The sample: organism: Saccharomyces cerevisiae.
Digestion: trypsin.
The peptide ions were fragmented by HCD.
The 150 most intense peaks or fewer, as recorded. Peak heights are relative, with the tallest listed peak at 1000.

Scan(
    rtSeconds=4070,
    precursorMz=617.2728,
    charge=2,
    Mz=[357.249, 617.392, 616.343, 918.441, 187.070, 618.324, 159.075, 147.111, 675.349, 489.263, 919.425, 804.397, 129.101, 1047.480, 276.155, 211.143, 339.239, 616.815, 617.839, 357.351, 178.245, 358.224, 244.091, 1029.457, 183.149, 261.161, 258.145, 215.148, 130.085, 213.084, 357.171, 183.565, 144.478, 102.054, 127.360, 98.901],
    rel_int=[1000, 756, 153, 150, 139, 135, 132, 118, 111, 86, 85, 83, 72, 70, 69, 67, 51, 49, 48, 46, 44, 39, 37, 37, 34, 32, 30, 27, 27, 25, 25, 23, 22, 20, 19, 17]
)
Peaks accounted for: 147.111: y1 +K, 276.155: y2 +E, 489.263: y4 +NV, 675.349: y5 +W, 804.397: y6 +E, 918.441: y7 +N, 1047.480: y8 +E, 187.070: b2 +DA, 129.101: y1-H2O, 130.085: y1-NH3, 258.145: y2-H2O, 1029.457: y8-H2O, 159.075: a2, 102.054: imm E
Putative peptide: DAENEWNVEK
How sure: 0.99
Other possibilities: none
Mods: none; Calculated monoisotopic mass: 1232.5309 Da; Matched intensity: 29%; Bond coverage: 7 of 9; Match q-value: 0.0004; Neutral mass: 1232.531 Da; Stretches of unproven order: D1-A2, N7-V8